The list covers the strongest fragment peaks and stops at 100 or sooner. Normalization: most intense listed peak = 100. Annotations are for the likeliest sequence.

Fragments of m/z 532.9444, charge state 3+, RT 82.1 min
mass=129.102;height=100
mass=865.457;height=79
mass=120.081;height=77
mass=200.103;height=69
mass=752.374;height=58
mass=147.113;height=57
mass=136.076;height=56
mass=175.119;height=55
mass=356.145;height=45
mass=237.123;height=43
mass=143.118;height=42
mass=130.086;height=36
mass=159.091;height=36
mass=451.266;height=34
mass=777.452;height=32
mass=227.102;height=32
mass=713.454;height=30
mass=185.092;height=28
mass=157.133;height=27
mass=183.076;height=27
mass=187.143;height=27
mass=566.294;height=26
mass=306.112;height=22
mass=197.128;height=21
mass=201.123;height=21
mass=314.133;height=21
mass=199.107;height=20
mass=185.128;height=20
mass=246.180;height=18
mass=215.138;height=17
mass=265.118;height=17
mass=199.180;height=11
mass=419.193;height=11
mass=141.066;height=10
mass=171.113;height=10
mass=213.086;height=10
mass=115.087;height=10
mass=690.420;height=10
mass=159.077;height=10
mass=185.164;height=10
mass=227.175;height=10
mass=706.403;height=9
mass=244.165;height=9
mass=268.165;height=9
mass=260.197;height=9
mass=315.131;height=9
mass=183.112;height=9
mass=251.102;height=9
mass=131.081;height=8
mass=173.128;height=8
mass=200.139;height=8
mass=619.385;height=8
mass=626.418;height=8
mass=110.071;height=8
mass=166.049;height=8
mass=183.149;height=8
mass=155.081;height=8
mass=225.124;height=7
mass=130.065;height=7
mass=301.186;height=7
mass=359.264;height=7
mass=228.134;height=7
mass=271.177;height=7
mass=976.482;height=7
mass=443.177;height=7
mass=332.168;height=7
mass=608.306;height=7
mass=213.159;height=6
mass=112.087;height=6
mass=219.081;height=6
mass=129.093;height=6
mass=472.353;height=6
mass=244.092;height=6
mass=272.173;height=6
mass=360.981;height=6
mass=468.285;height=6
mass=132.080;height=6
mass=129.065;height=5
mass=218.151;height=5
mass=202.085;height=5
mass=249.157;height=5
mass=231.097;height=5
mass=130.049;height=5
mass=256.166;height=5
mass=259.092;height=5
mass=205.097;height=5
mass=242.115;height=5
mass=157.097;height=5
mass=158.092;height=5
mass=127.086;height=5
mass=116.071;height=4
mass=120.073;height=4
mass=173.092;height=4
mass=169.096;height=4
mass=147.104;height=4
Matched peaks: y1 = 147.113; y2 = 246.180; y3 = 359.264; y4 = 472.353; y5 = 619.385; y6 = 690.420; y7 = 777.452; b2 = 265.118; y1-18 = 129.102; y1-17 = 130.086; y6-64 = 626.418; y7-64 = 713.454; y10-17^2 = 566.294; a2 = 237.123; imm. Y = 136.076
Call: TYSPEEISAM(ox)ILVK (very strong, 99%)
Precursor mass error: -0.2 ppm; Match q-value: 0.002; Protein match: Uncharacterized protein (PANT1444_LOCUS8548, A0A7S0EII7); Position in protein: 154-167; Organism: Phaeocystis antarctica; Precursor neutral mass: 1595.811 Da

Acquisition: This one is from Phaeocystis antarctica. Digestion: trypsin. Data acquired on Q Exactive.